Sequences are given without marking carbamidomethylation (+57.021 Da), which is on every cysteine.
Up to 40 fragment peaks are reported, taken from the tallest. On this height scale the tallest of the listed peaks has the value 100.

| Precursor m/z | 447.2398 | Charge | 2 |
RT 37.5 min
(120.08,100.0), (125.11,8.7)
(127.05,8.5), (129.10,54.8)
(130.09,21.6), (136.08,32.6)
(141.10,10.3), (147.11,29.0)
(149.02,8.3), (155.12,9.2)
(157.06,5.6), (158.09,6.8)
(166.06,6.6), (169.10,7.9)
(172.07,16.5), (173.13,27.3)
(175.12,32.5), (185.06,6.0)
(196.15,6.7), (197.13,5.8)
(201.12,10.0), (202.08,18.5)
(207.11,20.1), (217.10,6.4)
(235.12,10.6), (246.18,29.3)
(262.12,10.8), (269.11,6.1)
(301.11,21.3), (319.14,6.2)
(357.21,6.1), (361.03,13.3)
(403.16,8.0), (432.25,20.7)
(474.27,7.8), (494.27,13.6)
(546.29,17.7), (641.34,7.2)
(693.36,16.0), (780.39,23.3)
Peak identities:
m/z 147.11: y1 +K
m/z 246.18: y2 +V
m/z 432.25: y4 +GE
m/z 546.29: y5 +N
m/z 693.36: y6 +F
m/z 780.39: y7 +S
m/z 201.12: b2 +LS
m/z 129.10: y1-H2O
m/z 130.09: y1-NH3
m/z 357.21: y3-H2O
m/z 173.13: a2
m/z 172.07: internal-NG
m/z 262.12: internal-FN
m/z 301.11: internal-NGE
m/z 319.14: internal-FNG
m/z 120.08: immonium F
Best hit: LSFNGEVK, very strong
Precursor error: -0.4 ppm
Matched intensity: 61%
Backbone bonds with an ion: 6 of 7
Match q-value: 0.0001
Source protein: Transaldolase (tal, B4F2V2)
Location: 263-270
Species: Proteus mirabilis
Residues the ladder does not order: G5-E6

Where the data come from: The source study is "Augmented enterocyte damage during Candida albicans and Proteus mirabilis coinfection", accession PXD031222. Species in the dataset: Candida albicans and Proteus mirabilis HI4320. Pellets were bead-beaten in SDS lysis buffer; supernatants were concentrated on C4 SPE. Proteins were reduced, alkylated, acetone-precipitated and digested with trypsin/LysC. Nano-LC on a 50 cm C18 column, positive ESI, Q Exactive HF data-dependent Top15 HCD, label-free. Protease for the digest: trypsin. Run on Q Exactive HF.